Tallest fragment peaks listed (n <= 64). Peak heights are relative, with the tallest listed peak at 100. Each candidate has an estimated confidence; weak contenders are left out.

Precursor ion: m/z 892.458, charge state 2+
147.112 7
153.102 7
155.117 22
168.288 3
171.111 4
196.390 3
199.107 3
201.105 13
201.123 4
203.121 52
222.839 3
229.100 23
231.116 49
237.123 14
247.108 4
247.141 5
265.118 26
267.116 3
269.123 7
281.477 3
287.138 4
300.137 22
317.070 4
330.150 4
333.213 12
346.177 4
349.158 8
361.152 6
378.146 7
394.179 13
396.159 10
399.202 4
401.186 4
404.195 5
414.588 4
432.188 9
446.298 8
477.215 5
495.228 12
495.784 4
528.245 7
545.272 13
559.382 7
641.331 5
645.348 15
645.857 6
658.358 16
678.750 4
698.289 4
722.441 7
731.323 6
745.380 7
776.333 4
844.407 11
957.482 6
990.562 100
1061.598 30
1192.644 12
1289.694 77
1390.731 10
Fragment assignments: [(147.112, "y1"), (333.213, "y3"), (446.298, "y4"), (559.382, "y5"), (722.441, "y6"), (990.562, "y9"), (495.784, "y9++"), (1061.598, "y10"), (1192.644, "y11"), (1289.694, "y12"), (645.348, "y12++"), (1390.731, "y13"), (231.116, "b2"), (394.179, "b3"), (495.228, "b4"), (477.215, "b4-H2O"), (203.121, "a2"), (171.111, "int TP-CO"), (199.107, "int TP"), (201.105, "int PM-CO"), (201.123, "int IS"), (229.100, "int PM"), (237.123, "int YT-CO"), (247.108, "int YT-H2O"), (265.118, "int YT"), (269.123, "int PGN"), (300.137, "int PMA"), (330.150, "int TPM"), (378.146, "int MYT-H2O"), (396.159, "int MYT"), (401.186, "int TPMA"), (432.188, "int PGNY"), (545.272, "int PGNYL"), (658.358, "int PGNYLI")]
Interpretation: VMYTPMAPGNYLISVK
How sure: 0.99
Chemical formula: C82H130N18O22S2 | Monoisotopic mass: 1782.9048 Da | Explained intensity: 80% | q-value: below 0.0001 | Protein match: Filamin-B (FLNB, O75369) | Position in protein: 2440-2455 | Stretches of unproven order: V1-M2, P8-N10, S14-V15

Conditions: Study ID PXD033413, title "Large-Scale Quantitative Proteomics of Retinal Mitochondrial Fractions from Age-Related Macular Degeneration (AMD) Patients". The analysed material came from Homo sapiens. Conditions of this sample: material: retinal pigment epithelium, organelle-enriched fraction; clinical group: no AMD (Minnesota Grading System stage 1). The protease used was trypsin. What were the spectra measured on? Orbitrap Fusion Lumos.